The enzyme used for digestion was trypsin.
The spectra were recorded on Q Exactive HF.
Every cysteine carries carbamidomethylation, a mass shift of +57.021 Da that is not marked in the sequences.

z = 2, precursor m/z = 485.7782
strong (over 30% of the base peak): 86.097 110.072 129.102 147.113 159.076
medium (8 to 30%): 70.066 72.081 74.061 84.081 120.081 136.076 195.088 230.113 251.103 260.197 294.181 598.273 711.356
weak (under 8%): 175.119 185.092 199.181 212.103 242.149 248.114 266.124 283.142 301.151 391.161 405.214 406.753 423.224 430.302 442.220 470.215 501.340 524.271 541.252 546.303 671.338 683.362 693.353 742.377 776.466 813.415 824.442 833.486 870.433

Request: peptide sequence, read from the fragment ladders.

A precursor at m/z 485.7782 with charge 2+ means a neutral mass of 969.542 Da.

y series (read from the C-terminus; start 19.018, water plus a proton):
y1 147.113: +128.095 = K
y2 260.197: +113.084 = L/I
y4 430.302: +170.105 = maybe A + V, or G + L/I; order not shown
y5 501.340: +71.038 = A
y 776.466: +275.126 = maybe F + Q, or K + M(+15.99); order not shown
y 833.486: +57.020 = G
Delta (MH+ - last y): 137.06 = H

For the b series, read from the N-terminus and start from a proton (1.007):
b2 195.088: +194.081 = maybe G + H; order not shown
b3 266.124: +71.036 = A
b5 470.215: +204.091 = maybe F + G; order not shown
b6 541.252: +71.037 = A
b7 598.273: +57.021 = G
b8 711.356: +113.083 = L/I
b9 824.442: +113.086 = L/I
Subtracting water and the last b ion from MH+: 128.10 = K

The steps fix HGA[204.091]AGLLK, where a mass stands for residues that they leave open. Any L could be I.

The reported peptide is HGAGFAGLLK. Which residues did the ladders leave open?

GF weighs 204.090, for the gap of 204.091.
Its calculated mass is 969.540 Da, and the precursor gives 969.542.

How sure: very high
Labelled peaks:
ion	m/z
imm K-NH3	84.081
imm L/I	86.097
imm H	110.072
imm F	120.081
y(1)-H2O	129.102
y(1)	147.113
b(2)	195.088
int. AGL	242.149
b(3)-H2O	248.114
y(2)	260.197
b(3)	266.124
y(4)	430.302
a(5)	442.220
b(5)	470.215
y(5)	501.340
b(6)	541.252
b(7)	598.273
a(8)	683.362
b(8)-H2O	693.353
b(8)	711.356
y(8)	776.466
b(9)	824.442
y(9)	833.486